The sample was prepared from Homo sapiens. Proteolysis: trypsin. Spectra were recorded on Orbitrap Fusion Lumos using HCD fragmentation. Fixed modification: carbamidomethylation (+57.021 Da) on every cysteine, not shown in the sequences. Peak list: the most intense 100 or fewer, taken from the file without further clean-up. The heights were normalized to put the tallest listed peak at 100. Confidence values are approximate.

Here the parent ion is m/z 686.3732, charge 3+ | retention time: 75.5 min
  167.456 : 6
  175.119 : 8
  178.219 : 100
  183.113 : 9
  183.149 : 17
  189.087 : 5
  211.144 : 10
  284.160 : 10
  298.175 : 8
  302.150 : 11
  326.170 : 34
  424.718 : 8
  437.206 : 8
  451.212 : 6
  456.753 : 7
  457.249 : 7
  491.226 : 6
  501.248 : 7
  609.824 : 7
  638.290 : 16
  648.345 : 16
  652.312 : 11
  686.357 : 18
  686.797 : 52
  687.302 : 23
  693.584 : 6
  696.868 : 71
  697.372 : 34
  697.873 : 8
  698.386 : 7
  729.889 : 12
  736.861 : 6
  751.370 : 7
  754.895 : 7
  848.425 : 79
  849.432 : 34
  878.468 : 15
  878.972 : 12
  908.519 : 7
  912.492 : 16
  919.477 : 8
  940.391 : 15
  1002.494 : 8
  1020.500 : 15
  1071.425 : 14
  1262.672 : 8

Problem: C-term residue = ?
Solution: The residue is arginine (R).

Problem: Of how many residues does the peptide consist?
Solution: Number of residues: 18.

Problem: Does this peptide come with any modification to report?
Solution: Yes, this peptide has a diglycine remnant of ubiquitin on K9.

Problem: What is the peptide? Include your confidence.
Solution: TSLPLSPVK[GG]TAPLFSNDR
Estimated confidence: 0.99
Other possibilities: -

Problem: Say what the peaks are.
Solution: y_1 = 175.119; b_2 = 189.087; b_3-H2O = 284.160; int(SLP) = 298.175; y_7^2 = 424.718; y_4 = 491.226; y_5 = 638.290; y_12^2 = 729.889; y_6 = 751.370; y_7 = 848.425; y_7 iso1 = 849.432; y_15^2 = 878.468; y_15^2 iso1 = 878.972; y_8 = 919.477; y_9-H2O = 1002.494; y_9 = 1020.500; y_10 = 1262.672